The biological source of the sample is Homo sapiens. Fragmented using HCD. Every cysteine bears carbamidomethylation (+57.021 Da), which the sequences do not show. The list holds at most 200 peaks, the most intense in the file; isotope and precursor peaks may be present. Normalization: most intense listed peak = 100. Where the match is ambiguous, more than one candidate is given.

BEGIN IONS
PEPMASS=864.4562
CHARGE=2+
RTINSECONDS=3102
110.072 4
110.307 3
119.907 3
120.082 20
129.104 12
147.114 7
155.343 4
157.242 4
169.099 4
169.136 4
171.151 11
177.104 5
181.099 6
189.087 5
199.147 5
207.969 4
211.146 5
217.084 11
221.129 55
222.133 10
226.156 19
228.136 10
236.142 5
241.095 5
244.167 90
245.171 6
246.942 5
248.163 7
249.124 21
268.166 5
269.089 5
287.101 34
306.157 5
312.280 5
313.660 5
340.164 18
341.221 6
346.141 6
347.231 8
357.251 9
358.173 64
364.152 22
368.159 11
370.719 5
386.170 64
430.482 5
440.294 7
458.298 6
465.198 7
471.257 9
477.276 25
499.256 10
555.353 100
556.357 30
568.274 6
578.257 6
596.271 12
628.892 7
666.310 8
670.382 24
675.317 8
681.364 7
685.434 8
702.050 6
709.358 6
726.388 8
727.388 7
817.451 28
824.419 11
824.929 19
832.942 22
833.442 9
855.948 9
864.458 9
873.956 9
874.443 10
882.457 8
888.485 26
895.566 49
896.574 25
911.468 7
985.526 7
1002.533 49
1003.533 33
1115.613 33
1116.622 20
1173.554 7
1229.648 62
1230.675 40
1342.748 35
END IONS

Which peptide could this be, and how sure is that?
N[Deamidated]GGGVINLNAFDPTLPK
Estimated confidence: very strong

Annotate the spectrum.
120.082 (imm F) | 129.104 (y1-H2O) | 147.114 (y1) | 211.146 (int LP) | 226.156 (y2-H2O) | 228.136 (int IN) | 244.167 (y2) | 245.171 (y2 13C) | 269.089 (b4-H2O) | 287.101 (b4) | 341.221 (int INL) | 357.251 (y3) | 358.173 (a5) | 368.159 (b5-H2O) | 386.170 (b5) | 440.294 (y4-H2O) | 458.298 (y4) | 471.257 (a6) | 499.256 (b6) | 555.353 (y5) | 556.357 (y5 13C) | 596.271 (b7-NH3) | 670.382 (y6) | 709.358 (b8-NH3) | 726.388 (b8) | 727.388 (b8 13C) | 817.451 (y7) | 855.948 (p-NH3++) | 864.458 (p++) | 888.485 (y8) | 911.468 (b10) | 1002.533 (y9) | 1003.533 (y9 13C) | 1115.613 (y10) | 1116.622 (y10 13C) | 1173.554 (b12) | 1229.648 (y11) | 1342.748 (y12)

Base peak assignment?
The ion y5 gives the peak at m/z 555.353; it corresponds to the last 5 residues (PTLPK), charge 1+.

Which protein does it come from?
Oxaloacetate tautomerase FAHD2B, mitochondrial (FAHD2B, Q6P2I3), residues 48 to 64 (shared; other genes: 1).